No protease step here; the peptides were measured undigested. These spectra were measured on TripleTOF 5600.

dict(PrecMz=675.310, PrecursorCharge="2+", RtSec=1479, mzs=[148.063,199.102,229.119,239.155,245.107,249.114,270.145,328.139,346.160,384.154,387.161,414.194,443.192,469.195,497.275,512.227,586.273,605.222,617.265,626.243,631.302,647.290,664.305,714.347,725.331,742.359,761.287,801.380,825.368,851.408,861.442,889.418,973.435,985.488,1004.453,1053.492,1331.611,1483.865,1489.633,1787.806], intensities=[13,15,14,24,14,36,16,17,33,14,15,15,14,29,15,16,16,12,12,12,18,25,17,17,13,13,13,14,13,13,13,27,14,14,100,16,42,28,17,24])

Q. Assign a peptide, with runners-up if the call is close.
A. VPSGNMGVFDPTE, 0.99

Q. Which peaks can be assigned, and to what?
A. [(148.063, "y1 +E"), (249.114, "y2 +T"), (346.160, "y3 +P"), (586.273, "b6"), (742.359, "b8 +GV"), (889.418, "b9 +F"), (1004.453, "b10 +D"), (328.139, "y3-H2O"), (443.192, "y4-H2O"), (626.243, "b7-NH3"), (725.331, "b8-NH3"), (861.442, "a9")]

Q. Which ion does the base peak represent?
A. The ion at m/z 1004.453 is b10, corresponding to the first 10 residues (VPSGNMGVFD), charge 1+.

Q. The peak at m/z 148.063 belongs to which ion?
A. It is y1 at m/z 148.063: the last residue (E), charge 1+.